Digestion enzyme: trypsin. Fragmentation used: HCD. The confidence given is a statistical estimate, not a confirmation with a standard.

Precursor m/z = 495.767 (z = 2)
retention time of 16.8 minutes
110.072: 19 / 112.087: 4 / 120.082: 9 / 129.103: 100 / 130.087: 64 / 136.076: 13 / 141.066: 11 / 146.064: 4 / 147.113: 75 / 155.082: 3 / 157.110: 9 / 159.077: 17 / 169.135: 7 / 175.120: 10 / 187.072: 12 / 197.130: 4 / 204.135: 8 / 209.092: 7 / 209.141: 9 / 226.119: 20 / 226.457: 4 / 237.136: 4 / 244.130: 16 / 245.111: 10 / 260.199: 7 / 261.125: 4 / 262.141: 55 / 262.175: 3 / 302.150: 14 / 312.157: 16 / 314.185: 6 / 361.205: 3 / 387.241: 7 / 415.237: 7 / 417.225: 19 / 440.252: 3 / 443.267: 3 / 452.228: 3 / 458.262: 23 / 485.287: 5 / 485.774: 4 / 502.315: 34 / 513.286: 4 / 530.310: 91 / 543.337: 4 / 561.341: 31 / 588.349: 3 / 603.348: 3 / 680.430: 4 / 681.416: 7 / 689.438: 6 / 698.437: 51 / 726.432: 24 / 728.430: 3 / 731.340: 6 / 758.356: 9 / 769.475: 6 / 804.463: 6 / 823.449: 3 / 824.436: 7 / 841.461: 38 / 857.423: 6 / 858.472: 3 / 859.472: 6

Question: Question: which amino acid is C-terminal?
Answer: Lysine (K).

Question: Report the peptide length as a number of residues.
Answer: Residue count: 9.

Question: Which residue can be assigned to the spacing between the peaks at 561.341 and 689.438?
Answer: A gap of 128.097 fits lysine (K), residue mass 128.095.

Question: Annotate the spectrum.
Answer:
ion	m/z
y1	147.113
y2	260.199
y5	561.341
y6	689.438
y7	804.463
b2	187.072
b7	731.340
y1-H2O	129.103
y1-NH3	130.087
a2	159.077
PGF internal	302.150
PGFL internal	415.237
imm(F)	120.082

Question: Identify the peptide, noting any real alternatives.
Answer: GEDKPGFLK
ID confidence: 99%
Runners-up: nothing close

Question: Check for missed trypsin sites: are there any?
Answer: No.

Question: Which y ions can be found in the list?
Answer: y1, y2, y5, y6 and y7.

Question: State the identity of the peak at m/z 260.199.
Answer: m/z 260.199 represents y2, namely the last 2 residues (LK), charge 1+.